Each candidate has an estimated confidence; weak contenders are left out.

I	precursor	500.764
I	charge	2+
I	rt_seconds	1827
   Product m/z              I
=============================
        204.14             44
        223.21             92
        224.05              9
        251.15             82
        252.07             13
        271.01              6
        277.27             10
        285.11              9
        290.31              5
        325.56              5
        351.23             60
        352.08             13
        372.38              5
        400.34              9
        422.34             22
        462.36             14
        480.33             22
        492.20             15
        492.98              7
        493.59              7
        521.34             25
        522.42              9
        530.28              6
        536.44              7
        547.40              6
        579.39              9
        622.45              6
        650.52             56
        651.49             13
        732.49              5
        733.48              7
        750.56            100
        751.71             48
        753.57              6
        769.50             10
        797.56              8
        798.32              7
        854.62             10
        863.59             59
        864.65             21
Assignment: HLGNVEFGK
Confidence in the match: 99%
Calculated mass: 999.5138 Da
Share of listed intensity explained: 85%
Cleavages seen: 7 of 8
Order not shown by the fragments: G3-N4
Explained peaks: 204.14 is y2; 223.21 is a2; 251.15 is b2; 351.23 is y3; 352.08 is y3 isotope; 422.34 is b4; 462.36 is y4-H2O; 480.33 is y4; 521.34 is b5; 522.42 is b5 isotope; 579.39 is y5; 622.45 is a6; 650.52 is b6; 651.49 is b6 isotope; 732.49 is y7-H2O; 733.48 is y7-NH3; 750.56 is y7; 751.71 is y7 isotope; 769.50 is a7; 797.56 is b7; 854.62 is b8; 863.59 is y8; 864.65 is y8 isotope

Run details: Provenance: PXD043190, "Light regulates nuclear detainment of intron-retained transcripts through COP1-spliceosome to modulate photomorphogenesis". Sample species: Arabidopsis thaliana. Sample conditions: genotype: DCS4 overexpression (Flag tag); treatment: immunoprecipitation bait DCS4 (Flag tag). Digestion of the proteins employed trypsin. Instrument: Orbitrap Fusion; fragmentation: HCD. Low-resolution MS/MS; allow 0.5 m/z on fragment masses.